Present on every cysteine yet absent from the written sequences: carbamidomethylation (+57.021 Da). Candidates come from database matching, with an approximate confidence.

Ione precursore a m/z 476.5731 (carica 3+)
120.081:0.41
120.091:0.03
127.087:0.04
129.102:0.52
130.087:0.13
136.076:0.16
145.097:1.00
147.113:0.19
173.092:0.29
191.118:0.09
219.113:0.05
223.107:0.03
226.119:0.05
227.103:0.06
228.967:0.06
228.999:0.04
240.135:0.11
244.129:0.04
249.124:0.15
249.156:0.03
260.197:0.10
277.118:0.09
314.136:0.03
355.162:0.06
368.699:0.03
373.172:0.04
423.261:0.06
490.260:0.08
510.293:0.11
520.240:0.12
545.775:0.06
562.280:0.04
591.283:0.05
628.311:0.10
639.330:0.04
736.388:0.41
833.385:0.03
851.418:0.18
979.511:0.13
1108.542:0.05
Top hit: TAFEKDPESYLK
Estimated probability: 0.99
Modifications: none; Formula: C65H98N14O22; Theoretical neutral mass: 1426.6980 Da; Bonds covered: 9 of 11
Peak identities: 120.081 (F immonium); 129.102 (y1-H2O); 130.087 (y1-NH3); 136.076 (Y immonium); 145.097 (a2); 147.113 (y1); 173.092 (b2); 191.118 (int. AF-CO); 219.113 (int. AF); 227.103 (int. PE); 244.129 (int. KD); 249.124 (int. FE-CO); 260.197 (y2); 277.118 (int. FE); 314.136 (int. PES); 355.162 (int. EKD-H2O); 368.699 (y6²⁺); 373.172 (int. EKD); 423.261 (y3); 490.260 (y8²⁺); 510.293 (y4); 520.240 (int. FEKD); 545.775 (y9-H2O²⁺); 628.311 (y10²⁺); 639.330 (y5); 736.388 (y6); 851.418 (y7); 979.511 (y8)

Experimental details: The sample: organism: Metallosphaera javensis; material: whole cells; treatment: none (host monoculture). The protease here was trypsin. Fragment spectra were generated by HCD and measured on Orbitrap Exploris 480.